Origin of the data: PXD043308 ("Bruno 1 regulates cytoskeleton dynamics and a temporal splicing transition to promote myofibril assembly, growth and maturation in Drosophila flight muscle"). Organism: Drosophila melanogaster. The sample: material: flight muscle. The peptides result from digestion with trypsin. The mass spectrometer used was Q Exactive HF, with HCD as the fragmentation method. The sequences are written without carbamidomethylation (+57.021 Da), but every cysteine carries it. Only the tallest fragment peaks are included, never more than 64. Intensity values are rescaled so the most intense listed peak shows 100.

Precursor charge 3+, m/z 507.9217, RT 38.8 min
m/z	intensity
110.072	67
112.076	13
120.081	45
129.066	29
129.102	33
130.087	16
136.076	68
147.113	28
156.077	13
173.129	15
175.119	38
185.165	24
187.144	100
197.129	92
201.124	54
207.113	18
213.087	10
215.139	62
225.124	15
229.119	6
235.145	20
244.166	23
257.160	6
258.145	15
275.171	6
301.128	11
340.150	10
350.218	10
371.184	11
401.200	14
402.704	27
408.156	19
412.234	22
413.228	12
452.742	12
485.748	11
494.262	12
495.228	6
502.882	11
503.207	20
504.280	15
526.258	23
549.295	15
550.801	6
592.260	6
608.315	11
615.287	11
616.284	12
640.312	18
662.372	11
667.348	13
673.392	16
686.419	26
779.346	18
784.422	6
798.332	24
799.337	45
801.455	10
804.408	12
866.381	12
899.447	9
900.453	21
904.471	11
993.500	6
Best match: EIDIM[+15.9949]NQLHHQK
Estimated confidence: very strong, 99%
Monoisotopic mass: 1520.7406 Da
Mass error: +1.8 ppm
Matched intensity: 29%
Bonds covered: 8 of 11
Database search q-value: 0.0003
Protein match: Bent, isoform F (bt, D1YSG0)
Position in protein: 8034-8045
Observed mass: 1520.743 Da
Fragment assignments:
m/z 110.072: immonium H
m/z 129.102: y1-H2O
m/z 130.087: y1-NH3
m/z 147.113: y1
m/z 215.139: a2
m/z 225.124: b2-H2O
m/z 257.160: y2-H2O
m/z 258.145: y2-NH3
m/z 275.171: y2
m/z 340.150: b3-H2O
m/z 412.234: y3
m/z 452.742: y7^2+
m/z 494.262: y8-CH4SO^2+
m/z 526.258: y8^2+
m/z 549.295: y4
m/z 608.315: y10-CH4SO^2+
m/z 615.287: b10-H2O^2+
m/z 640.312: y10^2+
m/z 662.372: y5
m/z 904.471: y7